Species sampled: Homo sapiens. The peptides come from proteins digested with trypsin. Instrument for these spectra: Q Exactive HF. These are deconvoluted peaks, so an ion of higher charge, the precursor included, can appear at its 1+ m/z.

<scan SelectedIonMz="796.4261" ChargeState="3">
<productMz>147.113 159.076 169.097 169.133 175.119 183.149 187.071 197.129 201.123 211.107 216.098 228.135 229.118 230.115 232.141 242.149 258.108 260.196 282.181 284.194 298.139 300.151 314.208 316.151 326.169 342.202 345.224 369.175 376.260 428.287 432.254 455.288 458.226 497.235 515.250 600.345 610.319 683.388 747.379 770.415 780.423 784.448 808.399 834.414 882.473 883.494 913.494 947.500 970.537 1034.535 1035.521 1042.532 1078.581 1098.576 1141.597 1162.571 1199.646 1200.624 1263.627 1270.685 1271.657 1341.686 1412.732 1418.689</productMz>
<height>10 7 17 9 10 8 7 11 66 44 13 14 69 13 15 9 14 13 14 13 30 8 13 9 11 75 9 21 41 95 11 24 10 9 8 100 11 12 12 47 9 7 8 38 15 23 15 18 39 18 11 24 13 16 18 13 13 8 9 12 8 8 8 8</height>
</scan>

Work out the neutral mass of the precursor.
Taking the proton mass 1.00728 off the m/z and then multiplying by 3 gives 2386.256 Da.

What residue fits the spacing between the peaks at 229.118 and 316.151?
Gap: 87.033 | Match: serine (S) | Residue mass: 87.032

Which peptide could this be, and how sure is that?
DLSAAGIGLLAAATQSLSM[+15.9949]PASLGR - 0.99

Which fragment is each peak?
int. SA at 159.076, int. PA at 169.097, y1+ at 175.119, a2+ at 201.123, b2-H2O+ at 211.107, int. QS at 216.098, int. GIG at 228.135, b2+ at 229.118, int. TQ at 230.115, y2+ at 232.141, int. AGI at 242.149, b3-H2O+ at 298.139, b3+ at 316.151, y3+ at 345.224, b4-H2O+ at 369.175, y4+ at 432.254, b5+ at 458.226, b6-H2O+ at 497.235, b6+ at 515.250, y6+ at 600.345, b7-H2O+ at 610.319, y7-CH4SO+ at 683.388, y7+ at 747.379, y8-CH4SO+ at 770.415, b9-H2O+ at 780.423, y8+ at 834.414, y9-CH4SO+ at 883.494, y9+ at 947.500, y10-CH4SO+ at 970.537, y10+ at 1034.535, y11+ at 1162.571, y12+ at 1263.627

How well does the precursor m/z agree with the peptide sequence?
Using the theoretical m/z of 796.4248, one obtains an error of +1.6 ppm.

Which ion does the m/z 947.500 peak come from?
Identity of m/z 947.500: y9+ - the last 9 residues (LSMPASLGR), charge 1+.